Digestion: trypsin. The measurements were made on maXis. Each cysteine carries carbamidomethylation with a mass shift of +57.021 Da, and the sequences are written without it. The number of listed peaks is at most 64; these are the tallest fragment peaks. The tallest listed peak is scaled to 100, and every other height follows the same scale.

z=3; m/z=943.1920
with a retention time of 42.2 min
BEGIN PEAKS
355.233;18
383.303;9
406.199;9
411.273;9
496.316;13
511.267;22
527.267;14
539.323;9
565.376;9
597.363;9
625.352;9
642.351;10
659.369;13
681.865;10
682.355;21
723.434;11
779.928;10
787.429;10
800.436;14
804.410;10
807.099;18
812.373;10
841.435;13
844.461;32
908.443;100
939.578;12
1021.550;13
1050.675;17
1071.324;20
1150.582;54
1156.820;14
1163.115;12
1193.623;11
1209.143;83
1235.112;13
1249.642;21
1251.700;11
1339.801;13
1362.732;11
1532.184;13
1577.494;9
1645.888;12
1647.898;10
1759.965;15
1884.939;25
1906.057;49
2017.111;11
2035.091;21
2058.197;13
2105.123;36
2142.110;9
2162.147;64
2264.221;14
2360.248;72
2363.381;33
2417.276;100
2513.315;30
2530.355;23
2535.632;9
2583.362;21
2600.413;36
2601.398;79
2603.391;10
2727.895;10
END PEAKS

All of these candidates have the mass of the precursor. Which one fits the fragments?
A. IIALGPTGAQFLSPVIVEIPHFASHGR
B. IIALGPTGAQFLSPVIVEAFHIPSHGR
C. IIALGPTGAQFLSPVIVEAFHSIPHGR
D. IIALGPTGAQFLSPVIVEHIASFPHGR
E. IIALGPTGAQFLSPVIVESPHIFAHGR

A, that is, IIALGPTGAQFLSPVIVEIPHFASHGR. Series b and y, matched ions: 21 for A, 18 for B, 18 for C, 18 for D and 18 for E.

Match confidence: 99%
Identified fragments: [(527.267, "y5"), (406.199, "y7²⁺"), (908.443, "y8"), (1021.550, "y9"), (511.267, "y9²⁺"), (1150.582, "y10"), (1249.642, "y11"), (1362.732, "y12"), (681.865, "y12²⁺"), (779.928, "y14²⁺"), (1645.888, "y15"), (1906.057, "y17"), (2105.123, "y19"), (2162.147, "y20"), (2360.248, "y22"), (2417.276, "y23"), (1209.143, "y23²⁺"), (2530.355, "y24"), (2601.398, "y25"), (565.376, "b6"), (723.434, "b8"), (2513.315, "y24-NH3"), (2583.362, "y25-H2O"), (1251.700, "b13-H2O"), (355.233, "internal IALG")]